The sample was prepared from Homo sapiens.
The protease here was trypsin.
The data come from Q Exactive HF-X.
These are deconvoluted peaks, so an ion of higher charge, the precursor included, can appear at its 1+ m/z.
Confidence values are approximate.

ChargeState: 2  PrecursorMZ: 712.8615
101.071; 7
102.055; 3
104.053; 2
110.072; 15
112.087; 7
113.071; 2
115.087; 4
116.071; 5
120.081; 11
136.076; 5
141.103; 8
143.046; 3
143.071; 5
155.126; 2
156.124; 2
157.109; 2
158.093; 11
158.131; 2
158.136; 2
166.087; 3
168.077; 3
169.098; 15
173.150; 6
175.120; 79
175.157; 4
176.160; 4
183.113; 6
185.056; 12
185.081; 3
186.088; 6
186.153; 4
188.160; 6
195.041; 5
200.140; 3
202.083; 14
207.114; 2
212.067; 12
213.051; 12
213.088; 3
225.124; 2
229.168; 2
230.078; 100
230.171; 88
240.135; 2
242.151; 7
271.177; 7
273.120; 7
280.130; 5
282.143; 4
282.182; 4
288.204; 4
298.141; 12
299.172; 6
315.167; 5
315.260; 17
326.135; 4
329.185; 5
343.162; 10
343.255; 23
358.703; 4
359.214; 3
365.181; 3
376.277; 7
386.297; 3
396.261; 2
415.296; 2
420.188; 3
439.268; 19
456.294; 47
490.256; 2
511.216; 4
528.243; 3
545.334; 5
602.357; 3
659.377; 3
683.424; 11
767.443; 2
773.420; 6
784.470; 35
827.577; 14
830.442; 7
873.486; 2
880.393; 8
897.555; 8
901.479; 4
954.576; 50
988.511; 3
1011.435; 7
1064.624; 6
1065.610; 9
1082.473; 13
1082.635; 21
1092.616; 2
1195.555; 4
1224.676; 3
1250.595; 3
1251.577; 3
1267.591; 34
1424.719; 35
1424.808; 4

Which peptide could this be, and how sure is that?
[TMT6plex]-LAMGGGGGASFDR, probability 99%

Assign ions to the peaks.
230.17,tag ion
175.12,y1
1424.72,parent
343.26,b1
315.26,a1
1082.47,y12
120.08,imm. F
158.09,y1-NH3
880.39,y10
273.12,y2-NH3
1011.44,y11
112.09,imm. R-NH3
830.44,b8
186.09,int GGA
773.42,b7
545.33,b3
901.48,b9
988.51,b10
386.30,a2
602.36,b4
659.38,b5
420.19,y3-NH3
157.11,y1-H2O
873.49,a9
104.05,imm. M

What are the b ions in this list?
b1, b3, b4, b5, b7, b8, b9 and b10.